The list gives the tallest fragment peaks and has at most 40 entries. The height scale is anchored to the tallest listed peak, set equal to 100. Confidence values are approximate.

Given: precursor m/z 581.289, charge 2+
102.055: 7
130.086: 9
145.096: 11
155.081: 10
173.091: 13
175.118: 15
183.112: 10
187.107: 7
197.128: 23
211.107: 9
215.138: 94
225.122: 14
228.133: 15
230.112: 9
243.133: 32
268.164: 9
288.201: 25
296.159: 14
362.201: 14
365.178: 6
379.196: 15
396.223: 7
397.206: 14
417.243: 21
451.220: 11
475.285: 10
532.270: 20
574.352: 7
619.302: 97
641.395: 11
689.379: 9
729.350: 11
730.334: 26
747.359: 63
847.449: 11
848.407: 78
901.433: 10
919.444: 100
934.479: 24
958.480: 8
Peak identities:
175.12 y1 +R
288.20 y2 +L
417.24 y3 +E
532.27 y4 +D
619.30 y5 +S
747.36 y6 +Q
848.41 y7 +T
919.44 y8 +A
243.13 b2 +EL
729.35 y6-H2O
730.33 y6-NH3
365.18 y6-H2O²⁺
901.43 y8-H2O
451.22 y8-H2O²⁺
225.12 b2-H2O
296.16 b3-H2O
397.21 b4-H2O
102.06 a1
215.14 a2
145.10 int AT-CO
155.08 int AT-H2O
173.09 int AT
230.11 int TQ
Sequence: ELATQSDELR, firm, 99%
Modifications: none
Formula: C47H80N14O20
Calculated mass: 1160.5673 Da
Cleavages seen: 8 of 9
Protein match: Threonylcarbamoyl-AMP synthase (VC_1079, Q9KT26)
Location: 251-260
Neutral mass: 1160.563 Da

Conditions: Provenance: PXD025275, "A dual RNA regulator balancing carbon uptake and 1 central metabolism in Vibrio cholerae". The analysed material came from Vibrio cholerae O1 biovar El Tor str. N16961. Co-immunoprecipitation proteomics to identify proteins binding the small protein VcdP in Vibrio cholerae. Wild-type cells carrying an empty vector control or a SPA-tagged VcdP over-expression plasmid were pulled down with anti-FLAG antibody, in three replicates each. Sample details: material: cell lysate immunoprecipitate; genotype: wild type with SPA-tagged vcdP over-expression plasmid; treatment: anti-FLAG pull-down; medium: LB; time: mid-log phase. Enzyme used for proteolysis: trypsin. Mass spectrometer Q Exactive Plus, fragmentation HCD.